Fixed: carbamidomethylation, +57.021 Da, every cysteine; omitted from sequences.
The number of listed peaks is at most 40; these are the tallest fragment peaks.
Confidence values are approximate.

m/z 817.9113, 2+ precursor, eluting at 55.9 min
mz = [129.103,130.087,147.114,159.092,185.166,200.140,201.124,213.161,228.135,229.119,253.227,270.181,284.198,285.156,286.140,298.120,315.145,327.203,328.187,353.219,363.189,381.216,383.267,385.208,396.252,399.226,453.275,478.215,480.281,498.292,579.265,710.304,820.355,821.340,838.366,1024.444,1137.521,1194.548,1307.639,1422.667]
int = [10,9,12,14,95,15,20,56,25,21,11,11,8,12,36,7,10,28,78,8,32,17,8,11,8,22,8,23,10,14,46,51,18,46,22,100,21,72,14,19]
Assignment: VLN[Deamidated]LGLWQMTDSEK
Est. probability: 99%
Modifications: deamidation on N3 | Calculated monoisotopic mass: 1633.8022 Da | Precursor error: +3.6 ppm | Protein: F-box/LRR-repeat protein 14 (FBXL14, Q8N1E6) | Species: Homo sapiens | Stretches of unproven order: V1-L2, S12-E13
Assignments:
129.103: y(1)-H2O
130.087: y(1)-NH3
147.114: y(1)
159.092: imm. W
185.166: a(2)
201.124: int. LN[Deamidated]-CO
213.161: b(2)
229.119: int. LN[Deamidated]
284.198: int. LGL
286.140: int. N[Deamidated]LG
315.145: int. WQ
328.187: b(3)
363.189: y(3)
399.226: int. LN[Deamidated]LG
478.215: y(4)
480.281: b(5)-H2O
498.292: b(5)
579.265: y(5)
710.304: y(6)
820.355: y(7)-H2O
821.340: y(7)-NH3
838.366: y(7)
1024.444: y(8)
1137.521: y(9)
1194.548: y(10)
1307.639: y(11)
1422.667: y(12)

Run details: Sample organism: Homo sapiens. The proteins underwent trypsin digestion. Fragmentation: HCD.